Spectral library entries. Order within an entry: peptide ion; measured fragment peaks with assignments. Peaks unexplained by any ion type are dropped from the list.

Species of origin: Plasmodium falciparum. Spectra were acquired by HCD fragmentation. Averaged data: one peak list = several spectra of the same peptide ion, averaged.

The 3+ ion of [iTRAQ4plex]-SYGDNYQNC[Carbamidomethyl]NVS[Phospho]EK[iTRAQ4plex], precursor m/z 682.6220
101.071 / 0.13 (imm. Q)
102.055 / 0.18 (imm. E)
133.044 / 0.10 (imm. C(cam))
136.076 / 1.00 (imm. Y)
145.109 / 0.26 (tag ion)
173.057 / 0.14 (internal GD)
230.078 / 0.14 (internal DN)
232.142 / 0.10 (b1+)
287.100 / 0.10 (internal GDN)
291.216 / 0.93 (y1+)
395.208 / 0.10 (b2+)
402.248 / 0.26 (y2-H2O+)
420.259 / 0.17 (y2+)
452.229 / 0.10 (b3+)
489.282 / 0.45 (y3-H3PO4+)
567.256 / 0.41 (b4+)
588.351 / 0.23 (y4-H3PO4+)
702.394 / 0.17 (y5-H3PO4+)
816.370 / 0.12 (a6+)
844.361 / 0.22 (b6+)
862.428 / 0.12 (y6-H3PO4+)
972.421 / 0.11 (b7+)
976.469 / 0.18 (y7-H3PO4+)
Match probability: 0.99

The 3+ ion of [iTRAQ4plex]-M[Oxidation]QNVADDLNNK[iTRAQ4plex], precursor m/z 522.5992
145.107 / 0.05 (tag ion)
187.071 / 0.05 (internal AD)
231.061 / 0.08 (internal DD)
286.137 / 0.15 (internal VAD)
291.214 / 0.27 (y1+)
302.097 / 0.15 (internal ADD)
388.228 / 0.09 (y2-NH3+)
405.257 / 0.47 (y2+)
420.201 / 0.06 (b2+)
502.273 / 0.35 (y3-NH3+)
519.299 / 1.00 (y3+)
534.245 / 0.76 (b3+)
605.319 / 0.06 (a4+)
615.360 / 0.05 (y4-NH3+)
632.380 / 0.10 (y4+)
633.312 / 0.70 (b4+)
704.347 / 0.18 (b5+)
730.387 / 0.08 (y5-NH3+)
747.407 / 0.11 (y5+)
819.380 / 0.09 (b6+)
845.409 / 0.16 (y6-NH3+)
862.432 / 0.25 (y6+)
870.404 / 0.12 (b7-CH4SO+)
933.476 / 0.11 (y7+)
934.398 / 0.73 (b7+)
Match probability: 0.99

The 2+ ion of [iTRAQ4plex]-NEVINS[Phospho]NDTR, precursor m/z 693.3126
145.109 / 0.12 (tag ion)
175.120 / 0.12 (y1+)
259.154 / 0.16 (b1+)
276.168 / 1.00 (y2+)
360.202 / 0.08 (a2+)
388.197 / 0.37 (b2+)
459.271 / 0.08 (a3+)
487.267 / 0.47 (b3+)
505.239 / 0.06 (y4+)
574.259 / 0.06 (y5-H3PO4+)
600.351 / 0.20 (b4+)
644.328 / 0.74 (prec-H3PO4++)
688.304 / 0.22 (y6-H3PO4+)
714.397 / 0.06 (b5+)
801.389 / 0.25 (y7-H3PO4+)
900.458 / 0.13 (y8-H3PO4+)
1012.487 / 0.12 (b8-H3PO4+)
1029.501 / 0.12 (y9-H3PO4+)
Match probability: 0.99

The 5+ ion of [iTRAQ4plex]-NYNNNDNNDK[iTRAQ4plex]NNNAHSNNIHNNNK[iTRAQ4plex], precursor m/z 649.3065
110.071 / 1.00 (imm. H)
136.075 / 0.10 (imm. Y)
145.108 / 0.11 (tag ion)
229.092 / 0.07 (internal NN)
252.107 / 0.08 (internal HN)
259.153 / 0.11 (b1+)
291.217 / 0.13 (y1+)
385.706 / 0.13 (y5++)
405.260 / 0.18 (y2+)
422.218 / 0.09 (b2+)
445.891 / 0.07 (y10+++)
502.273 / 0.07 (y3-NH3+)
519.304 / 0.18 (y3+)
536.260 / 0.14 (b3+)
591.291 / 0.07 (y9-NH3++)
599.810 / 0.12 (y9++)
616.320 / 0.12 (y4-NH3+)
633.346 / 0.35 (y4+)
645.705 / 0.10 (prec-H2O^5)
645.904 / 0.13 (prec-NH3^5)
646.106 / 0.12 (prec-NH3^5 iso1)
646.304 / 0.14 (prec-NH3^5 iso2)
646.507 / 0.11 (prec-NH3^5 iso3)
659.822 / 0.06 (y10-NH3++)
770.406 / 0.12 (y5+)
787.348 / 0.09 (b18+++)
879.376 / 0.09 (b6+)
910.393 / 0.07 (b13-NH3++)
954.431 / 0.09 (b14++)
Match probability: 0.99

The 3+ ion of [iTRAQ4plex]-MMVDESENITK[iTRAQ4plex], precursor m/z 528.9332
145.109 / 0.12 (tag ion)
291.215 / 0.61 (y1+)
374.252 / 0.05 (y2-H2O+)
392.263 / 1.00 (y2+)
407.191 / 0.09 (b2+)
478.263 / 0.08 (a3+)
505.347 / 0.17 (y3+)
506.259 / 0.17 (b3+)
602.364 / 0.10 (y4-NH3+)
619.391 / 0.18 (y4+)
621.286 / 0.58 (b4+)
750.328 / 0.17 (b5+)
819.352 / 0.11 (b6-H2O+)
837.361 / 0.07 (b6+)
Match probability: 0.99